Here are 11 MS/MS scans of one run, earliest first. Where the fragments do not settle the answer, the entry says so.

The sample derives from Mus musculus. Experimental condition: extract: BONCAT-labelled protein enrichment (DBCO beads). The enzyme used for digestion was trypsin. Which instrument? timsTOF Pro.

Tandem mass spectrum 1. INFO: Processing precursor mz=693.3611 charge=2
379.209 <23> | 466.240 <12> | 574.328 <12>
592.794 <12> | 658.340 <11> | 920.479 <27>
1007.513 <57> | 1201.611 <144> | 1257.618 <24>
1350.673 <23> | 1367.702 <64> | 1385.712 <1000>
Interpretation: AIH(cam)SSSTASSRPK (prob. 0.40); else something else (prob. 0.60)
Ions assigned: 379.21 is b_3, 466.24 is b_4, 574.33 is y_5, 920.48 is y_9, 1007.51 is y_10, 1385.71 is p

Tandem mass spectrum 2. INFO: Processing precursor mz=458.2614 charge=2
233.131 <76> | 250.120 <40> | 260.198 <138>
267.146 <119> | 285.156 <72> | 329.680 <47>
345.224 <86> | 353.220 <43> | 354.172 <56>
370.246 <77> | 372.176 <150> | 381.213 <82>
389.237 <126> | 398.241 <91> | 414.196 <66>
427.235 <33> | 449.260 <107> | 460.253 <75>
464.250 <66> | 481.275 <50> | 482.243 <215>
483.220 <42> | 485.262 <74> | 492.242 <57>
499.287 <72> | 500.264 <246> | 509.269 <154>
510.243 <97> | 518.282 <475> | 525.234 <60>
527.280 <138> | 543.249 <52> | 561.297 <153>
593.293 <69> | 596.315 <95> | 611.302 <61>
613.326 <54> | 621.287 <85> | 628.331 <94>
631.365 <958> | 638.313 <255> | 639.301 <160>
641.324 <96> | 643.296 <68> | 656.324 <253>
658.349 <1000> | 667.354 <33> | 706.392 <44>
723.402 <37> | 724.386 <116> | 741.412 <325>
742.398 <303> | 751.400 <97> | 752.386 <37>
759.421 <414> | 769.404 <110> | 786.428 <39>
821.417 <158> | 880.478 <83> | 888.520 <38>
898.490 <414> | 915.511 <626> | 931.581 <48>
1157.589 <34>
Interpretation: (fo)-KQIEELK (prob. 0.90)
Ions assigned: 260.20 is y_2, 267.15 is b_2-H2O, 285.16 is b_2, 370.25 is a_3, 372.18 is int(IEE), 381.21 is b_3-NH3, 389.24 is y_3, 398.24 is b_3, 449.26 is p-H2O^2, 485.26 is int(IEEL), 499.29 is a_4, 500.26 is y_4-H2O, 509.27 is b_4-H2O, 518.28 is y_4, 527.28 is b_4, 628.33 is a_5, 631.37 is y_5, 638.31 is b_5-H2O, 639.30 is b_5-NH3, 656.32 is b_5, 741.41 is y_6-H2O, 742.40 is y_6-NH3, 751.40 is b_6-H2O, 752.39 is b_6-NH3, 759.42 is y_6, 769.40 is b_6, 915.51 is p

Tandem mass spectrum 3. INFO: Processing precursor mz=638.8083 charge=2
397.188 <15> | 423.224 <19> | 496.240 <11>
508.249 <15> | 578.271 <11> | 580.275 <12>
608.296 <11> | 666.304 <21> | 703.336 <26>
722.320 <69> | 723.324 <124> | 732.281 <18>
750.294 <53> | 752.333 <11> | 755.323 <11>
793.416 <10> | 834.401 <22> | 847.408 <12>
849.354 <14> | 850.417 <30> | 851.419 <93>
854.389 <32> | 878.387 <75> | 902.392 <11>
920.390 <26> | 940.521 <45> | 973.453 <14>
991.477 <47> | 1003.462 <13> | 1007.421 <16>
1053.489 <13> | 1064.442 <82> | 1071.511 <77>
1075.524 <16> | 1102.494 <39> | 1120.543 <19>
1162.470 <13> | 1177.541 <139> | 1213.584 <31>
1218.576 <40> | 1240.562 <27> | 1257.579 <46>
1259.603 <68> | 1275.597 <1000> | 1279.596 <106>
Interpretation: VGELKDDD(-h2o)FEK (prob. 0.30); else VGELKD(-h2o)DDFEK (prob. 0.30); else VGELKDD(-h2o)DFEK (prob. 0.30)
The site of the modification is ambiguous.
Ions assigned (first sequence): 423.22 is y_3, 496.24 is y_8^2, 732.28 is y_6-H2O, 750.29 is y_6, 854.39 is b_8, 878.39 is y_7, 991.48 is y_8, 1177.54 is y_10

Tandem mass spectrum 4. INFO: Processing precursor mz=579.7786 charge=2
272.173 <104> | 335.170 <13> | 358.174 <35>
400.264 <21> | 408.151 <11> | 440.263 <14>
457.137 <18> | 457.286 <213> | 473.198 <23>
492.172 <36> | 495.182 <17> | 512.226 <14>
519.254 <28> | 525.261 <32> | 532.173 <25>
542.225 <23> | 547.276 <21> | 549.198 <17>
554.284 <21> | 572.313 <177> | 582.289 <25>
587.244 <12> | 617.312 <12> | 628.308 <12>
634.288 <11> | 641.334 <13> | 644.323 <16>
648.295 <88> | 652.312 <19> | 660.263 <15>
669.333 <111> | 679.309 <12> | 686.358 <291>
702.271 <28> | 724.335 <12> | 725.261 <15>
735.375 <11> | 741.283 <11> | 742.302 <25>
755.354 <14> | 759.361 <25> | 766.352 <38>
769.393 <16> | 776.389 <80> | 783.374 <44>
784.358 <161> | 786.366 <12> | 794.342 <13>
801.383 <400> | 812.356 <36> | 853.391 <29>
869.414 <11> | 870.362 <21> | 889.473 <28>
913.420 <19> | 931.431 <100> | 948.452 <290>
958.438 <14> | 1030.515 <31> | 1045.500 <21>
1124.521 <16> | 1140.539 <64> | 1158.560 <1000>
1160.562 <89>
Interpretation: (pyro)-EVFDNDGKPR (prob. 0.75); else something else (prob. 0.25)
Ions assigned: 272.17 is y_2, 335.17 is y_6-NH3^2, 358.17 is b_3, 400.26 is y_3, 440.26 is y_4-NH3, 457.29 is y_4, 473.20 is b_4, 492.17 is int(FDND), 572.31 is y_5, 587.24 is b_5, 669.33 is y_6-NH3, 686.36 is y_6, 702.27 is b_6, 741.28 is b_7-H2O, 783.37 is y_7-H2O, 784.36 is y_7-NH3, 801.38 is y_7, 870.36 is b_8-NH3, 931.43 is y_8-NH3, 948.45 is y_8

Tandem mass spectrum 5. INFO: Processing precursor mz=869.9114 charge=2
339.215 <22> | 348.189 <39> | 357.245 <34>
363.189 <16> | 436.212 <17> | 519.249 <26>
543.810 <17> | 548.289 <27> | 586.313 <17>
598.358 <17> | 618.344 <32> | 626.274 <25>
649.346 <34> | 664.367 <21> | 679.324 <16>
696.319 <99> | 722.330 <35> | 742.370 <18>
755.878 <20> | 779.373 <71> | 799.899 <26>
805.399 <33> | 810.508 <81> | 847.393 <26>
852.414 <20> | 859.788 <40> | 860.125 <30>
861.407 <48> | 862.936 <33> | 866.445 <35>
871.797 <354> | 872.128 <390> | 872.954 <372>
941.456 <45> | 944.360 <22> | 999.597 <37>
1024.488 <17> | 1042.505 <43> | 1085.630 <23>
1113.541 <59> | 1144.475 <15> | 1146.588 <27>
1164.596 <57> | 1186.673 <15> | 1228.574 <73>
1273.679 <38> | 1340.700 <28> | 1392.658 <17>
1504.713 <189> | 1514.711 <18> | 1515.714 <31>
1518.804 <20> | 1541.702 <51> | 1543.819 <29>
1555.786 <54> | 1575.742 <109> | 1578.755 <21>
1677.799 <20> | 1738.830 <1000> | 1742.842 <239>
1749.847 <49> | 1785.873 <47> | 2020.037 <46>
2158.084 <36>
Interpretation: YALYDATYETK(cam)ESK (prob. 0.65); else something else (prob. 0.35)
Ions assigned: 348.19 is b_3, 363.19 is y_3, 626.27 is b_5, 649.35 is y_5, 696.32 is y_11^2, 779.37 is y_13-H2O^2, 861.41 is p-NH3^2, 941.46 is y_7, 1024.49 is y_8-H2O, 1042.51 is y_8, 1113.54 is y_9, 1228.57 is y_10, 1504.71 is y_12, 1575.74 is y_13

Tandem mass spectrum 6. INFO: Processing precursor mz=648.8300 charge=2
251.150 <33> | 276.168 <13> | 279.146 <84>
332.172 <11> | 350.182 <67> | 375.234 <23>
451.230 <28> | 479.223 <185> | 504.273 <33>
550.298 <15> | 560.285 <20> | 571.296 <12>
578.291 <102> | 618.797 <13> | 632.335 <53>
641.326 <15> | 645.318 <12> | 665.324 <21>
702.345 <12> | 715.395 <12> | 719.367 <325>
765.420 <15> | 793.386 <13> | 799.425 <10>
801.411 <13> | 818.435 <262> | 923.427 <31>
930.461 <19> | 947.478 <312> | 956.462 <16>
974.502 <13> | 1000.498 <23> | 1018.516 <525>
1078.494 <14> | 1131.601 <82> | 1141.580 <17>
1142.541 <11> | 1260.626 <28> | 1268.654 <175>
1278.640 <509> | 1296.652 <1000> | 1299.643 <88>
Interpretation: (fo)-HIAEVSQEVTR (prob. 0.85); else something else (prob. 0.15)
Ions assigned: 251.15 is a_2, 276.17 is y_2, 279.15 is b_2, 332.17 is b_3-H2O, 350.18 is b_3, 375.23 is y_3, 451.23 is a_4, 479.22 is b_4, 504.27 is y_4, 550.30 is a_5, 560.29 is b_5-H2O, 578.29 is b_5, 632.34 is y_5, 665.32 is b_6, 702.35 is y_6-NH3, 719.37 is y_6, 793.39 is b_7, 801.41 is y_7-NH3, 818.44 is y_7, 947.48 is y_8, 1000.50 is y_9-H2O, 1018.52 is y_9, 1131.60 is y_10, 1296.65 is p

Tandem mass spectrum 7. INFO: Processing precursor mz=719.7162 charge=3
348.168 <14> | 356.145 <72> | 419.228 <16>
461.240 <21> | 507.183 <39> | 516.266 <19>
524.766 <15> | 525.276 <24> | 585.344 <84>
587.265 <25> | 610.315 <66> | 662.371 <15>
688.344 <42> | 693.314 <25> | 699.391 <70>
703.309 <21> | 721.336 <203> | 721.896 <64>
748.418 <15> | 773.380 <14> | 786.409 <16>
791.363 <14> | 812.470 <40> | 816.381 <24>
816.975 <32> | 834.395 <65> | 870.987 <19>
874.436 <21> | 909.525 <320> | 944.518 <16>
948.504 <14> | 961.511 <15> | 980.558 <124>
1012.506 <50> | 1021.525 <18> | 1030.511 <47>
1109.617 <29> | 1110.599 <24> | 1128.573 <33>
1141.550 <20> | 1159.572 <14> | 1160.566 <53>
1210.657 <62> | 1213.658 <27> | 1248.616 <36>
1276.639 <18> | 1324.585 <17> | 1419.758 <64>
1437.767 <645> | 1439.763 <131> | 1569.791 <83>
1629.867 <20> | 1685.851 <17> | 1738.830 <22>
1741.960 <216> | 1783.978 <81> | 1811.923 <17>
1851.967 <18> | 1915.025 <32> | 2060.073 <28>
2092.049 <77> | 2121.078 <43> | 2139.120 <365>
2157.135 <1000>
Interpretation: PEEHPMLLTEAPLNPKANR (prob. 0.90)
Ions assigned: 356.15 is b_3, 524.77 is b_9^2, 585.34 is y_5, 662.37 is y_12^2, 699.39 is y_6, 812.47 is y_7, 816.38 is b_7-H2O, 834.40 is b_7, 909.53 is y_8, 980.56 is y_9, 1021.53 is y_18-H2O^2, 1030.51 is b_9-H2O, 1109.62 is y_10, 1210.66 is y_11, 1248.62 is b_11, 1783.98 is y_16-H2O, 1851.97 is b_17-NH3, 2060.07 is y_18

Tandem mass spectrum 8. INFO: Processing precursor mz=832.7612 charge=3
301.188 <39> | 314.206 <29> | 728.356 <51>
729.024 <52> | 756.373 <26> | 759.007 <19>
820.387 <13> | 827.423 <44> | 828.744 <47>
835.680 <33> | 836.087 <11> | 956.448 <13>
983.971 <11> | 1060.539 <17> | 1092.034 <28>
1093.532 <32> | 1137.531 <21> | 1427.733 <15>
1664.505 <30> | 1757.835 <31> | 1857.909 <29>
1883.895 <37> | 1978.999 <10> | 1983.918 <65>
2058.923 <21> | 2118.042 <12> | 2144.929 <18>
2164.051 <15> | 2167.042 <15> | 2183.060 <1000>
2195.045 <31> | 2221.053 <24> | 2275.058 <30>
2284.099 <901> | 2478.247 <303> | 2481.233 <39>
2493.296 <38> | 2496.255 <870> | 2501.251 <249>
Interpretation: VLTPTQVM(ox)NRPSSISWDGLD(-h2o)PGK (prob. 0.15); else VLTPTQVM(ox)NRPSSISWD(-h2o)GLDPGK (prob. 0.15); else VLTPTQVM(ox)NRPSSIS(-h2o)WDGLDPGK (prob. 0.10); else something else (prob. 0.60)
The site of the modification is ambiguous.
Ions assigned (first sequence): 301.19 is y_3, 314.21 is b_3, 728.36 is y_20^3, 956.45 is y_9, 983.97 is y_18-H2O^2, 1092.03 is y_20^2, 1427.73 is b_13, 1757.84 is y_16, 2183.06 is y_20, 2284.10 is y_21, 2496.26 is p

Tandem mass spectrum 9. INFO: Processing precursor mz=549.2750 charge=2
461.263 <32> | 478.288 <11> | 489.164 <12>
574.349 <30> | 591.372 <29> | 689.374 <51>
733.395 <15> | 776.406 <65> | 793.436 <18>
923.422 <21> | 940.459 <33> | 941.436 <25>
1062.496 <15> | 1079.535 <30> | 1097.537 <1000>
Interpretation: (fo)-EFSDIFRR (prob. 0.85); else something else (prob. 0.15)
Ions assigned: 461.26 is y_3-NH3, 478.29 is y_3, 489.16 is b_4-H2O, 574.35 is y_4-NH3, 591.37 is y_4, 689.37 is y_5-NH3, 776.41 is y_6-NH3, 793.44 is y_6, 923.42 is b_7, 1097.54 is p

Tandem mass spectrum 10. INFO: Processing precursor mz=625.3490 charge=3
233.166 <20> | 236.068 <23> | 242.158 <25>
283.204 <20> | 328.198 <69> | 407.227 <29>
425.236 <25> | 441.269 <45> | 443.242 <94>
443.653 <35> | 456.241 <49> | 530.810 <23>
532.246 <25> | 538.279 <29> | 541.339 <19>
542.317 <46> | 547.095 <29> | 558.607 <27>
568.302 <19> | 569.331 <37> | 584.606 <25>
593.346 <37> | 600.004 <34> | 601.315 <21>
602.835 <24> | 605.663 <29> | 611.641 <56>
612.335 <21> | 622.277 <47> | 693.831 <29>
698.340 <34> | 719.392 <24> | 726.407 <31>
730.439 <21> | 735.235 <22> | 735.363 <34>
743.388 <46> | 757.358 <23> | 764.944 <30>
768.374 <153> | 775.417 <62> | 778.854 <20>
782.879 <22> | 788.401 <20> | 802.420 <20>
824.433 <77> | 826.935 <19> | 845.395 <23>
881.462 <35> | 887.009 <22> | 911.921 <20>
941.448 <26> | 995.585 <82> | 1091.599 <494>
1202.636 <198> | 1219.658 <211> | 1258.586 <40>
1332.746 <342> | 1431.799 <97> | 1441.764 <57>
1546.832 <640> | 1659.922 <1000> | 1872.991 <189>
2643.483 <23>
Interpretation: TLIDVLQPLIAEH(cam)QAR (prob. 0.35); else something else (prob. 0.65)
Ions assigned: 425.24 is b_4-H2O, 441.27 is int(LIDV), 443.24 is b_4, 542.32 is b_5, 568.30 is y_4, 601.32 is y_10-H2O^2, 768.37 is y_6, 881.46 is y_7, 887.01 is y_15^2, 1091.60 is y_9, 1202.64 is y_10-NH3, 1219.66 is y_10, 1332.75 is y_11, 1431.80 is y_12, 1546.83 is y_13, 1659.92 is y_14

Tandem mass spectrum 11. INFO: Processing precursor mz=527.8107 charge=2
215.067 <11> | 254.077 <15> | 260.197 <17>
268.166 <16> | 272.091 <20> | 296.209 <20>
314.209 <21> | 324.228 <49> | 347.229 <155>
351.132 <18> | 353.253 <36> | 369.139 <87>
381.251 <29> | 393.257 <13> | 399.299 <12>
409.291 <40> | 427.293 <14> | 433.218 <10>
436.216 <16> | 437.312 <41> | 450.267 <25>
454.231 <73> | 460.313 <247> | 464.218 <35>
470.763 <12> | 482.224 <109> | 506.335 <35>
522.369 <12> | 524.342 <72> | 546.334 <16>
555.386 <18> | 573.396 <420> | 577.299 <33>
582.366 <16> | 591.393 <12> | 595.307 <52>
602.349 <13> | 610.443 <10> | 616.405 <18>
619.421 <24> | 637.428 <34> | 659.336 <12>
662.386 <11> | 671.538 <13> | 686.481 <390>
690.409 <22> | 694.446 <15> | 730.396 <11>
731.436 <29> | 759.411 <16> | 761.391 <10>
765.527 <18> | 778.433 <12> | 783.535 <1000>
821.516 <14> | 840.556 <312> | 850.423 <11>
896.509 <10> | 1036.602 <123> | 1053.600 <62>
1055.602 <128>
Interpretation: (fo)-DAGPLLISLK (prob. 0.85); else something else (prob. 0.15)
Ions assigned: 215.07 is b_2, 254.08 is b_3-H2O, 260.20 is y_2, 268.17 is int(GPL), 272.09 is b_3, 314.21 is int(LIS), 324.23 is int(PLL), 347.23 is y_3, 351.13 is b_4-H2O, 369.14 is b_4, 381.25 is int(GPLL), 427.29 is int(LLIS), 437.31 is int(PLLI), 454.23 is a_5, 460.31 is y_4, 464.22 is b_5-H2O, 482.22 is b_5, 524.34 is int(PLLIS), 555.39 is y_5-H2O, 573.40 is y_5, 577.30 is b_6-H2O, 595.31 is b_6, 637.43 is int(PLLISL), 686.48 is y_6, 765.53 is y_7-H2O, 783.54 is y_7, 840.56 is y_8